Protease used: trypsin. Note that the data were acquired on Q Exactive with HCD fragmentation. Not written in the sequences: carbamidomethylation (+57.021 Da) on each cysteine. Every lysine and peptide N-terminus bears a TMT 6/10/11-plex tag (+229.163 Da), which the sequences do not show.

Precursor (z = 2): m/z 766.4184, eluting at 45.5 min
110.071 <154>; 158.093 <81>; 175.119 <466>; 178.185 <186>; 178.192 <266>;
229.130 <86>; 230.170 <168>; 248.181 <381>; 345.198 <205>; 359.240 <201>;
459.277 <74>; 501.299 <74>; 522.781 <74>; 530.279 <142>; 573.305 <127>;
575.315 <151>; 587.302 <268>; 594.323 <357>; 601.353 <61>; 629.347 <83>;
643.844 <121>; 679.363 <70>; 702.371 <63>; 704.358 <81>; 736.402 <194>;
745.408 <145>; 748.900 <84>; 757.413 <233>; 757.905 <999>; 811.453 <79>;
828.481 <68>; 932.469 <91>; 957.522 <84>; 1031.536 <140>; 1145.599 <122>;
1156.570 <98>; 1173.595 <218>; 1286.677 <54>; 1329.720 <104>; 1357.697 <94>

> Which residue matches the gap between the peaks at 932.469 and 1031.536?
The observed gap, 99.067, agrees with the residue mass of valine (V), 99.068.

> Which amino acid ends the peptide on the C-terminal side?
Arginine, symbol R.

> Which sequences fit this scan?
1. DRVVEESELAR (secure, 99%)

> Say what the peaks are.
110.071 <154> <?>; 158.093 <81> <y1-NH3+>; 175.119 <466> <y1+>; 178.185 <186> <?>; 178.192 <266> <?>;
229.130 <86> <y2-NH3+>; 230.170 <168> <whole tag>; 248.181 <381> <?>; 345.198 <205> <b1+>; 359.240 <201> <y3+>;
459.277 <74> <?>; 501.299 <74> <b2+>; 522.781 <74> <b7++>; 530.279 <142> <?>; 573.305 <127> <?>;
575.315 <151> <y5+>; 587.302 <268> <b8++>; 594.323 <357> <y10++>; 601.353 <61> <?>; 629.347 <83> <?>;
643.844 <121> <b9++>; 679.363 <70> <b10++>; 702.371 <63> <?>; 704.358 <81> <y6+>; 736.402 <194> <?>;
745.408 <145> <?>; 748.900 <84> <?>; 757.413 <233> <precursor-H2O++>; 757.905 <999> <precursor-NH3++>; 811.453 <79> <b5-NH3+>;
828.481 <68> <b5+>; 932.469 <91> <y8+>; 957.522 <84> <b6+>; 1031.536 <140> <y9+>; 1145.599 <122> <a8+>;
1156.570 <98> <b8-NH3+>; 1173.595 <218> <b8+>; 1286.677 <54> <b9+>; 1329.720 <104> <?>; 1357.697 <94> <?>